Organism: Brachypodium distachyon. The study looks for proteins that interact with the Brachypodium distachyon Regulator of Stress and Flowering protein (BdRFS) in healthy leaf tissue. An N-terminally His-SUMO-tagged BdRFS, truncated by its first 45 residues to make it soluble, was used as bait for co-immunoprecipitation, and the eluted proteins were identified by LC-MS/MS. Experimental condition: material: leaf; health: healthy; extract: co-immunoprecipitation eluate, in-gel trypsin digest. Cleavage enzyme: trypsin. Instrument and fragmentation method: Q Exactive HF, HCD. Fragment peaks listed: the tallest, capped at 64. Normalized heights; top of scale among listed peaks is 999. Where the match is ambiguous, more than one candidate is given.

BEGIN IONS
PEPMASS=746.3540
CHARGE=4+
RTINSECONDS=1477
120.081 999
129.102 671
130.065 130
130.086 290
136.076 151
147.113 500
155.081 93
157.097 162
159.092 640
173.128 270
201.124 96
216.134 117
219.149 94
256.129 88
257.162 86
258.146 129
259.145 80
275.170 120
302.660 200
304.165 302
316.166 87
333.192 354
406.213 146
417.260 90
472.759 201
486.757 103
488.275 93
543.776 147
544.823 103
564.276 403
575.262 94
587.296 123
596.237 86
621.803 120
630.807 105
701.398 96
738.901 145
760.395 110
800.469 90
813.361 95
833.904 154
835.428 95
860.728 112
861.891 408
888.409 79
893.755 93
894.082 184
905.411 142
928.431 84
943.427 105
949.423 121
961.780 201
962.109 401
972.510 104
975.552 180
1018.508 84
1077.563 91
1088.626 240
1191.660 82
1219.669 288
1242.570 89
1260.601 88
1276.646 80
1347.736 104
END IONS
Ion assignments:
147.113: y1 +K
333.192: y2 +W
564.276: y8++
1242.570: y9 +D
813.361: y12++ +GYY
861.891: y13++ +P
905.411: y14++ +S
860.728: y20+++
893.755: y21+++ +V
961.780: y23+++ +GF
157.097: b2 +VG
304.165: b3 +F
972.510: b8
486.757: b8++
543.776: b9++ +N
587.296: b10++ +S
1260.601: b11 +S
630.807: b11++
928.431: b16++
130.086: y1-NH3
316.166: y2-NH3
621.803: b11-H2O++
129.102: a2
155.081: internal-PG
596.237: internal-PGYYD
120.081: Imm-F
136.076: Imm-Y
159.092: Imm-W
894.082: y21+++ isotope
962.109: y23+++ isotope
Best match: VGFVFREHNSSPGYYDGRYWTMWK (prob. 0.99)
Modifications: none
Molecular formula: C140H188N36O36S
Mass error: +5.4 ppm
Backbone bonds with an ion: 13 of 23
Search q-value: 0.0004
Precursor neutral mass: 2981.387 Da
Stretches of unproven order: F5-H8, G13-Y15, G17-M22